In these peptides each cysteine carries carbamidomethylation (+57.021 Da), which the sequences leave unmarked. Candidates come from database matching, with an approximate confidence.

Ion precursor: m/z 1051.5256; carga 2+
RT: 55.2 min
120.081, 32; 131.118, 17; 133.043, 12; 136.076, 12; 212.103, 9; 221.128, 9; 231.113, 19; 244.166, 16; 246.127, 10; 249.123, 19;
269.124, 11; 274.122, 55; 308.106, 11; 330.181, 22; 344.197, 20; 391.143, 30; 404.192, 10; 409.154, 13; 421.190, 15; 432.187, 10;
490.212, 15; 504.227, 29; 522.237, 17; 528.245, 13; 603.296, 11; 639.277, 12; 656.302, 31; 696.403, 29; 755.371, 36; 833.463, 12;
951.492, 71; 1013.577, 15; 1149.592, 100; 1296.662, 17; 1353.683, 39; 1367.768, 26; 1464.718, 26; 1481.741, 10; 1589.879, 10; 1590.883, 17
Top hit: LCFTVQGFPTPVVQW(diox)YK
Confidence: good
Other possibilities: -
Calculated monoisotopic mass: 2101.0343 Da
Error: +1.1 ppm
Share of listed intensity explained: 73%
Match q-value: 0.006
Protein's organism: Homo sapiens
Precursor neutral mass: 2101.037 Da
Peak assignments: immonium F (120.081); immonium C(cam) (133.043); immonium Y (136.076); internal FT-28 (221.128); internal FT-18 (231.113); a2 (246.127); internal FT (249.123); b2 (274.122); internal CF (308.106); internal CFT-18 (391.143); internal CFT (409.154); b3 (421.190); b4-18 (504.227); b4 (522.237); y3 (528.245); b5-18 (603.296); y4-17 (639.277); y4 (656.302); y5 (755.371); y7 (951.492); y9 (1149.592); y10 (1296.662); y11 (1353.683); y12-17 (1464.718); y12 (1481.741)

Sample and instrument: Sample organism: Homo sapiens. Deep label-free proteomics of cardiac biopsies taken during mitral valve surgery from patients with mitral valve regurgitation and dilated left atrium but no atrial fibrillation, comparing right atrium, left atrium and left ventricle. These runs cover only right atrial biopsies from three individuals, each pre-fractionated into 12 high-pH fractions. Conditions of this sample: material: right atrium biopsy; clinical group: mitral valve regurgitation; fraction: 6. Cleavage enzyme: trypsin. Acquisition details: instrument Q Exactive, fragmentation HCD.